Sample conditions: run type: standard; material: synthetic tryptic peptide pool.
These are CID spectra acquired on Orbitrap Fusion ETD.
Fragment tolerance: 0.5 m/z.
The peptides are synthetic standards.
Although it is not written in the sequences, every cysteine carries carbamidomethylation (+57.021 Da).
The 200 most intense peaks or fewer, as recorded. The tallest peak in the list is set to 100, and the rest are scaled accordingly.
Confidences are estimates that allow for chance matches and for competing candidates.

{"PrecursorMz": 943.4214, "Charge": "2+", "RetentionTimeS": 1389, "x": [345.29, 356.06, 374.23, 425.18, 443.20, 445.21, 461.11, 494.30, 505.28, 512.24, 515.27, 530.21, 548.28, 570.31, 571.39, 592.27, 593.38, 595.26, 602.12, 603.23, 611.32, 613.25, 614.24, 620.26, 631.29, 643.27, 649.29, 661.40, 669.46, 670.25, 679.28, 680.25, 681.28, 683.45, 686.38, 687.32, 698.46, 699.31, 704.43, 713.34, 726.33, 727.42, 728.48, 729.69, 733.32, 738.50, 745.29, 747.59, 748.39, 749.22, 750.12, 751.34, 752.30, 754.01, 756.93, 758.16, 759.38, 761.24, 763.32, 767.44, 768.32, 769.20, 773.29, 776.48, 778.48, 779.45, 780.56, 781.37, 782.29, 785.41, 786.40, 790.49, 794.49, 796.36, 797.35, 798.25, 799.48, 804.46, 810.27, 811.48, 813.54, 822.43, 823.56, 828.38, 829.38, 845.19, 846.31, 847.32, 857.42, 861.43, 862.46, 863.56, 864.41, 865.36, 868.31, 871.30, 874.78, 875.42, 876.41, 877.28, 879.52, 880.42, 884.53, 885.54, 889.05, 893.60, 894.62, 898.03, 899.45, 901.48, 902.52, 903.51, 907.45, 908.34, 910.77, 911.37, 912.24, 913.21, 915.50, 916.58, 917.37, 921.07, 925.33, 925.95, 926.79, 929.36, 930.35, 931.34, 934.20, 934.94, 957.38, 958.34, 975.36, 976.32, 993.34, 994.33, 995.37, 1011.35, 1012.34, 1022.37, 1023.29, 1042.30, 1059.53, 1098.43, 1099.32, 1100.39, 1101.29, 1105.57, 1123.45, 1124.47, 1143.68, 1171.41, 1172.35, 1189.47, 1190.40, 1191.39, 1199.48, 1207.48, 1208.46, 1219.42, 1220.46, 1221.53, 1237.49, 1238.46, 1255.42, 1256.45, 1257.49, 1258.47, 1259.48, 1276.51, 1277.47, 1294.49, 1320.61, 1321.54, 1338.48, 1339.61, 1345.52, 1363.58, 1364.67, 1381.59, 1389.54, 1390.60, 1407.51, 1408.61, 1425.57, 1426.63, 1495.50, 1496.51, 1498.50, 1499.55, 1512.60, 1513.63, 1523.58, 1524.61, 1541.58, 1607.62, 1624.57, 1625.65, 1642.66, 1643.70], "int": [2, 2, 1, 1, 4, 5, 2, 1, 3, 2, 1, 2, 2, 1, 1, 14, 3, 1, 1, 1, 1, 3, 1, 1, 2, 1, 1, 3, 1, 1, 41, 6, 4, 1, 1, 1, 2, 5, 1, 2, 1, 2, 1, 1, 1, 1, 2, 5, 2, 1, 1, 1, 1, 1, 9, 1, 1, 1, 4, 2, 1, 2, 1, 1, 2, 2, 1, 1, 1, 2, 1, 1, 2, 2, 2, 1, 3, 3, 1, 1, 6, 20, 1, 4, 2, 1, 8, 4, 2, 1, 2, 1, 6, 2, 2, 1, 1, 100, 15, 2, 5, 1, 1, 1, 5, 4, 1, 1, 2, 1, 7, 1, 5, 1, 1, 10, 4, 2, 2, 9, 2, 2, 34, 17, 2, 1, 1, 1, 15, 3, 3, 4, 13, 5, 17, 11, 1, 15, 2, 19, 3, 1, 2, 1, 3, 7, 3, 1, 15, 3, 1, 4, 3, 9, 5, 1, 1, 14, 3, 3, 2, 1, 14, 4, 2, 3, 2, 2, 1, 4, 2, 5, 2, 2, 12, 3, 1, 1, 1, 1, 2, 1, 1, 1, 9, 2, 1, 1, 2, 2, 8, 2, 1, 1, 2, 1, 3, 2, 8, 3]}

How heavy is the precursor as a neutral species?
1884.828 Da. Working: subtract the proton mass 1.00728 from the m/z, then multiply by 2.

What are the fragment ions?
y(8)+ 875.42; y(6)+ 679.28; y(15)++ 822.43; y(9)+ 1022.37; b(9)-H2O+ 993.34; p-H2O++ 934.20; y(8)+ isotope 876.41; b(9)+ 1011.35; y(10)+ 1123.45; y(5)+ 592.27; y(11)+ 1237.49; b(11)+ 1207.48; y(12)+ 1338.48; y(13)+ 1425.57; b(11)-H2O+ 1189.47; y(14)++ 756.93; b(8)-H2O+ 846.31; b(15)+ 1642.66; y(14)+ 1512.60; b(8)+ 864.41; y(6)+ isotope 680.25; b(12)+ 1294.49; b(12)-H2O+ 1276.51; y(11)+ isotope 1238.46; b(4)-H2O+ 443.20; b(7)+ 763.32; b(15)-H2O+ 1624.57; y(9)+ isotope 1023.29; y(5)+ isotope 593.38; y(4)+ 505.28; y(11)-H2O+ 1219.42; b(11)+ isotope 1208.46; y(12)+ isotope 1339.61; y(10)+ isotope 1124.47; y(13)++ 713.34; y(3)+ 345.29; b(7)-H2O+ 745.29; y(13)+ isotope 1426.63; b(6)-H2O+ 631.29; y(14)+ isotope 1513.63; b(9)+ isotope 1012.34; b(8)+ isotope 865.36

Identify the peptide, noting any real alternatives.
EIMSSTNTM(ox)PVSSCTPK [0.99]

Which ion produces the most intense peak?
The peak at m/z 875.42 comes from y(8)+, that is, the last 8 residues (PVSSCTPK), charge 1+.

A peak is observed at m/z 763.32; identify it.
The ion b(7)+ accounts for m/z 763.32: the first 7 residues (EIMSSTN), charge 1+.

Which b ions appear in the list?
b7, b8, b9, b11, b12 and b15.

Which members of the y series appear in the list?
y3, y4, y5, y6, y8, y9, y10, y11, y12, y13, y14 and y15.